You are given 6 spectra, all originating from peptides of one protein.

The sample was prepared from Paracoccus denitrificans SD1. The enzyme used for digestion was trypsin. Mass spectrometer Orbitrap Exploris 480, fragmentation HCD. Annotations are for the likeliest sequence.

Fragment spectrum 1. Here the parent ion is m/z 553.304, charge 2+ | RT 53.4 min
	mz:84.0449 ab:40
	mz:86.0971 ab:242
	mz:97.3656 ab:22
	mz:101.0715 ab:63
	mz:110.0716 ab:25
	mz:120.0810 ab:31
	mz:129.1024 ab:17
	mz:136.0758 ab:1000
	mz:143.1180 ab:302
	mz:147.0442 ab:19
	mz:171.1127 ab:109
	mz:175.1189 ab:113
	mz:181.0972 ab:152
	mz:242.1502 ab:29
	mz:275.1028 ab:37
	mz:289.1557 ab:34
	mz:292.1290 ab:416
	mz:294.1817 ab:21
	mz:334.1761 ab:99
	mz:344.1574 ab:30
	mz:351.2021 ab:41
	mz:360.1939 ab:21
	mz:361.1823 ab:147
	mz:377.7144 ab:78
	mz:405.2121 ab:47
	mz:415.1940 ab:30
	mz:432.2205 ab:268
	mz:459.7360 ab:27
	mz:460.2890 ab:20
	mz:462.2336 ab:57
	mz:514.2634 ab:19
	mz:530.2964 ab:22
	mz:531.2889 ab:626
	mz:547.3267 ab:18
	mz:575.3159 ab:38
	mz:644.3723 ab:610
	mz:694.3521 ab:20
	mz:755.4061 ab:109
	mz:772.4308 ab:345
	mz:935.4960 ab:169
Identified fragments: 84.0449: E-H2O immonium, 86.0971: L/I immonium, 101.0715: Q immonium, 136.0758: Y immonium, 143.1180: a2, 171.1127: b2, 175.1189: y1, 242.1502: internal QI, 292.1290: internal YQ, 334.1761: b3, 344.1574: y3-NH3, 361.1823: y3, 377.7144: y7-H2O++, 405.2121: internal LYQ, 415.1940: y4-NH3, 432.2205: y4, 459.7360: y8-NH3++, 462.2336: b4, 514.2634: y5-NH3, 531.2889: y5, 547.3267: a5, 575.3159: b5, 644.3723: y6, 755.4061: y7-NH3, 772.4308: y7, 935.4960: y8
Match: GLYQIVAGER - 99%

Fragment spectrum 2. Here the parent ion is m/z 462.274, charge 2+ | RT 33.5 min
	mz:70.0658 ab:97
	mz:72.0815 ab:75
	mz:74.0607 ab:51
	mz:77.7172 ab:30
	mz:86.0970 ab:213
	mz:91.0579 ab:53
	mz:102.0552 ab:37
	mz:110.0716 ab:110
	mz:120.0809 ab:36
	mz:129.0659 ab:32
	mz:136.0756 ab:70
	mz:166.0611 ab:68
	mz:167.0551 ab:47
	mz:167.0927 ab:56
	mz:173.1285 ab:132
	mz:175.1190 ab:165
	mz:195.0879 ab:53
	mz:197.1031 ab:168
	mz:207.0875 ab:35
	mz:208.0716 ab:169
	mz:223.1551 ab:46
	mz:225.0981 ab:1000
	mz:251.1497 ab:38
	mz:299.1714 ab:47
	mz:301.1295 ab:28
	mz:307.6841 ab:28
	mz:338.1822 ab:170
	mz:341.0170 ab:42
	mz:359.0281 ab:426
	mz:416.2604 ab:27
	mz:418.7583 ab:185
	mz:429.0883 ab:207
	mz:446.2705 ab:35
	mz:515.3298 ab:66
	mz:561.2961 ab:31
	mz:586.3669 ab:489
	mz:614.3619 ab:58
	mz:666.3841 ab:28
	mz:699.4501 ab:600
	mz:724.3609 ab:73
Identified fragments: 86.0970: L/I immonium, 110.0716: H immonium, 175.1190: y1, 197.1031: a2, 207.0875: b2-H2O, 223.1551: internal HI-CO, 225.0981: b2, 251.1497: internal HI, 299.1714: internal IAN, 338.1822: b3, 418.7583: y7++, 515.3298: y4, 586.3669: y5, 699.4501: y6
Match: SHIANLLR - 99%

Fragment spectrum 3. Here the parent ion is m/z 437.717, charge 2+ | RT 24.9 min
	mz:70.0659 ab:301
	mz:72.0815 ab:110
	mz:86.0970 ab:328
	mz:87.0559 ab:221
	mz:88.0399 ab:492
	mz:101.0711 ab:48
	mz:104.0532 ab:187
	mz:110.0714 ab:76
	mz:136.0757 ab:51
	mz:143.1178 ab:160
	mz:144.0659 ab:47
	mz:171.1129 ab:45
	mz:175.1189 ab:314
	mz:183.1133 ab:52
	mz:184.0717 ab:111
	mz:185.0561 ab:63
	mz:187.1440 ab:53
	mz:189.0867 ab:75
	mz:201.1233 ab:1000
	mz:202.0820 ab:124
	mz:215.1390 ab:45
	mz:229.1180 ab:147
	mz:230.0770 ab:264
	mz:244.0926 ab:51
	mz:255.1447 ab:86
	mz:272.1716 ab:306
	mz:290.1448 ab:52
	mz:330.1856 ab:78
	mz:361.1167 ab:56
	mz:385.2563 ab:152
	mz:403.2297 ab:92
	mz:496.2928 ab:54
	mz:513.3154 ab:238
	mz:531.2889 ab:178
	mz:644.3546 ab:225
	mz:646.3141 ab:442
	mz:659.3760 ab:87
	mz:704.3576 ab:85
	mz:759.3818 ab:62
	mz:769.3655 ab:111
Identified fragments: 86.0970: L/I immonium, 88.0399: a1, 101.0711: Q immonium, 175.1189: y1, 201.1233: a2, 229.1180: b2, 244.0926: internal DQ, 290.1448: y2, 403.2297: y3, 531.2889: y4, 646.3141: y5
Match: DLDQLDR - 95%
Another precursor seems to contribute: NDMQIPR (2+, m/z 437.22): 230.0770: b2, 272.1716: y2, 361.1167: b3, 385.2563: y3, 513.3154: y4, 644.3546: y5, 759.3818: y6

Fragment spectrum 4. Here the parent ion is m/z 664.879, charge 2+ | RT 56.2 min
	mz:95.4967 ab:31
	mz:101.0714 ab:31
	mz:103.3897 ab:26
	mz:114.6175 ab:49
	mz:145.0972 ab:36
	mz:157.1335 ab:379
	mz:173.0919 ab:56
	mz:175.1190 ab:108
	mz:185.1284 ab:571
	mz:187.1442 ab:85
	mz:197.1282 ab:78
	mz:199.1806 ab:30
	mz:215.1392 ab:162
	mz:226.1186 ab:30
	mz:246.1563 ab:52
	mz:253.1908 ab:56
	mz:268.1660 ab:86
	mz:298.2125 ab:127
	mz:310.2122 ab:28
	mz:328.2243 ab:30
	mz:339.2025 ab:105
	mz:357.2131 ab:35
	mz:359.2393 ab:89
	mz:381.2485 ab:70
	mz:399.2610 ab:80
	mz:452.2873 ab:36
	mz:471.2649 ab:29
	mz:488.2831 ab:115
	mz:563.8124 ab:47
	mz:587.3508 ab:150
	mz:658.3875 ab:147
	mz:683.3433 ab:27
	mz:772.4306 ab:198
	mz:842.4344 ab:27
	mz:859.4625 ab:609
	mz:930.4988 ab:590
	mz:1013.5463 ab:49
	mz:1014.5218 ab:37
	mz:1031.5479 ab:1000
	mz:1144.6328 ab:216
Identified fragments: 145.0972: internal TA-CO, 157.1335: a2, 173.0919: internal TA, 175.1190: y1, 185.1284: b2, 187.1442: internal IT-CO, 197.1282: internal IT-H2O, 215.1392: internal IT, 246.1563: y2, 298.2125: b3, 310.2122: internal LIT-H2O, 328.2243: internal LIT, 359.2393: y3, 381.2485: b4-H2O, 399.2610: b4, 452.2873: b5-H2O, 488.2831: y4, 563.8124: y11-H2O++, 587.3508: y5, 658.3875: y6, 772.4306: y7, 842.4344: y8-NH3, 859.4625: y8, 930.4988: y9, 1013.5463: y10-H2O, 1014.5218: y10-NH3, 1031.5479: y10, 1144.6328: y11
Match: ALITASNAVELAR - 99%

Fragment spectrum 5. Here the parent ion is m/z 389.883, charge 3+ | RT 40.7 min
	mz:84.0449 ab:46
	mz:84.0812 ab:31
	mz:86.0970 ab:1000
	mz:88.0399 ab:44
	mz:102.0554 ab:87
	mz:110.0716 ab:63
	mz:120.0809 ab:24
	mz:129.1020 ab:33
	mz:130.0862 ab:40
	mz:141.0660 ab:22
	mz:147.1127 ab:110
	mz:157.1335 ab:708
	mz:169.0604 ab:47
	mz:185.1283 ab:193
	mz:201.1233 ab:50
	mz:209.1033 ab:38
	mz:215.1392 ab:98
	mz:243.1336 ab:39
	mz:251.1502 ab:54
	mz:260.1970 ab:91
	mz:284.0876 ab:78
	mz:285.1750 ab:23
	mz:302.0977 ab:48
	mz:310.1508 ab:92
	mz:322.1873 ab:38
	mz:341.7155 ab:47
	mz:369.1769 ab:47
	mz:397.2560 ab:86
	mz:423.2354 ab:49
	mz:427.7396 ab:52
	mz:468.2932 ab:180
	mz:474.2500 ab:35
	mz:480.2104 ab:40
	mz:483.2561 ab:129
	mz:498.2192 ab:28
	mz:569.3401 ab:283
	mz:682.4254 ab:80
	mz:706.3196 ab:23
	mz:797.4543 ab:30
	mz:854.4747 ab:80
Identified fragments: 84.0449: E-H2O immonium, 84.0812: K-NH3 immonium, 86.0970: L/I immonium, 88.0399: D immonium, 102.0554: E immonium, 110.0716: H immonium, 129.1020: y1-H2O, 130.0862: y1-NH3, 147.1127: y1, 157.1335: a2, 185.1283: b2, 209.1033: internal AH, 215.1392: internal LT, 243.1336: internal LE, 251.1502: internal HL, 260.1970: y2, 284.0876: internal EGD-H2O, 285.1750: y5++, 302.0977: internal EGD, 310.1508: internal TAH, 322.1873: internal AHL, 341.7155: y6++, 397.2560: y3, 423.2354: internal LTAH, 427.7396: y8++, 468.2932: y4, 483.2561: y9-H2O++, 569.3401: y5, 682.4254: y6, 797.4543: y7, 854.4747: y8
Match: ALEGDLTAHLK - 99%

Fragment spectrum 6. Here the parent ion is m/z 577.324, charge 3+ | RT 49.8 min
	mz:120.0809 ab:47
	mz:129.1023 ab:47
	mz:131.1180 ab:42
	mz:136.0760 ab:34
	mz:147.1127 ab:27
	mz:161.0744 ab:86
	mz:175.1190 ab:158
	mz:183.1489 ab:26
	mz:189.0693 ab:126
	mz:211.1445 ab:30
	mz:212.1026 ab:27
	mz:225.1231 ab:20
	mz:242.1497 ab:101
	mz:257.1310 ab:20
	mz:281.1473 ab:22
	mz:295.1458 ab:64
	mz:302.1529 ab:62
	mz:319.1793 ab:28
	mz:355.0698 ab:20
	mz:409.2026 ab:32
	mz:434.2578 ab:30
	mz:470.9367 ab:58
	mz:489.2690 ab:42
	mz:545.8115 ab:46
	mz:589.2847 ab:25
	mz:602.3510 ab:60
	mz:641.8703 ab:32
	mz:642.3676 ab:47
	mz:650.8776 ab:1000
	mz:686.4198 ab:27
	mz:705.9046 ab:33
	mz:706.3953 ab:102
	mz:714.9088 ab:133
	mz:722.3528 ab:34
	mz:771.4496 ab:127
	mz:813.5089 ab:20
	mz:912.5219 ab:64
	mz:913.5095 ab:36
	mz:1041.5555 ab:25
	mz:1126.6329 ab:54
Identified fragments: 161.0744: a2, 175.1190: y1, 183.1489: internal PL-CO, 189.0693: b2, 211.1445: internal PL, 242.1497: internal LQ, 302.1529: b3, 489.2690: y8++, 545.8115: y9++, 602.3510: y10++, 641.8703: y11-H2O++, 642.3676: y11-NH3++, 650.8776: y11++, 705.9046: y12-H2O++, 706.3953: y12-NH3++, 714.9088: y12++, 722.3528: y6, 771.4496: y13++
Match: GMLQPLIVRPHPTDR - 99%

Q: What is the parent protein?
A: ParB-like partition protein (Pden_0007, A1AXY0).

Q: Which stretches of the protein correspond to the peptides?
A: GMLQPLIVRPHPTDR (68-82), GLYQIVAGER (83-92), SHIANLLR (163-170), ALITASNAVELAR (194-206), ALEGDLTAHLK (247-257), DLDQLDR (278-284).

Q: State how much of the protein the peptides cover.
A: 64 of 292 residues (22%).